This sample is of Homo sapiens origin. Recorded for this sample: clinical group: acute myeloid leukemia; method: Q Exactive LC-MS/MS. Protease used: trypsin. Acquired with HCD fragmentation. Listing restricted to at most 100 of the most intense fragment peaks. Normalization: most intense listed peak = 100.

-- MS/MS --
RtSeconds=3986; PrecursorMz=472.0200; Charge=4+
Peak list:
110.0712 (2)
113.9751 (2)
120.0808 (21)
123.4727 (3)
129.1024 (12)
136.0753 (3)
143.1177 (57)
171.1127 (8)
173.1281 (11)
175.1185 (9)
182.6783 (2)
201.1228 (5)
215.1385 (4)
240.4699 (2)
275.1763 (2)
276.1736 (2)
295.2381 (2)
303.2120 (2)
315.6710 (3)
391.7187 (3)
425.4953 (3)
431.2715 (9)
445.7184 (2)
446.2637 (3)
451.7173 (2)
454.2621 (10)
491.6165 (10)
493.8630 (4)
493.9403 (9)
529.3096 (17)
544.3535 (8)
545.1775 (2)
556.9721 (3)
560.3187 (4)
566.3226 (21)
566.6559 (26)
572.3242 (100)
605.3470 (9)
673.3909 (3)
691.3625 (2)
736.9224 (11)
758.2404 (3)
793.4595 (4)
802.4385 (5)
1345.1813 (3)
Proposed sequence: AVELLRKC[Carbamidomethyl]LEELQKR 0.90
Error: -5.6 ppm
Backbone bonds with an ion: 10 of 14
Protein: Proteasome subunit beta type-2 (PSMB2, P49721)
Residues: 156-170
Organism: Homo sapiens
Annotation:
572.3242  y13 3+
143.1177  a2
529.3096  y12 3+
736.9224  y11 2+
491.6165  y11 3+
454.2621  y14 4+
431.2715  y3
605.3470  y14 3+
175.1185  y1
544.3535  y4
171.1127  b2
802.4385  y6
793.4595  y12 2+
673.3909  y5
303.2120  y2